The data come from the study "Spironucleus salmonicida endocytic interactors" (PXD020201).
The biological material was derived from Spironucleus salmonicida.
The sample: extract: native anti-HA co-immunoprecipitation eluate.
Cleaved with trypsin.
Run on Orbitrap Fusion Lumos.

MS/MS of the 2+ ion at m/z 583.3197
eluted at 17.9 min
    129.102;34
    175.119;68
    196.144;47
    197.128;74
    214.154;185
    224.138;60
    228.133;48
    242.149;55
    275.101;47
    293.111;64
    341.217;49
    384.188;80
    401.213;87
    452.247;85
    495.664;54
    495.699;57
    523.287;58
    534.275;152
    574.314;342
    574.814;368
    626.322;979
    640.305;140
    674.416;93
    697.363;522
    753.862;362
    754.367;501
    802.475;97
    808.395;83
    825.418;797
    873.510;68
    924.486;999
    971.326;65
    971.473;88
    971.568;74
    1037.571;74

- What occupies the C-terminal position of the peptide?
  Arginine (R)

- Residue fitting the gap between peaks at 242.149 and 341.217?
  The observed gap, 99.068, agrees with the residue mass of valine (V), 99.068.

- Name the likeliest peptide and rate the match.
  QIVQAPQPER, high

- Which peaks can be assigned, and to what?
  175.119 [y1], 214.154 [a2], 224.138 [b2-18], 228.133 [int(VQ)], 242.149 [b2], 341.217 [b3], 384.188 [y3-17], 401.213 [y3], 452.247 [b4-17], 523.287 [b5-17], 574.314 [precursor-18^2], 574.814 [precursor-18^2 13C], 626.322 [y5], 697.363 [y6], 808.395 [y7-17], 825.418 [y7], 924.486 [y8], 1037.571 [y9]

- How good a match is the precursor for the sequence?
  The m/z should be 583.3198 in theory, so the error is -0.2 ppm.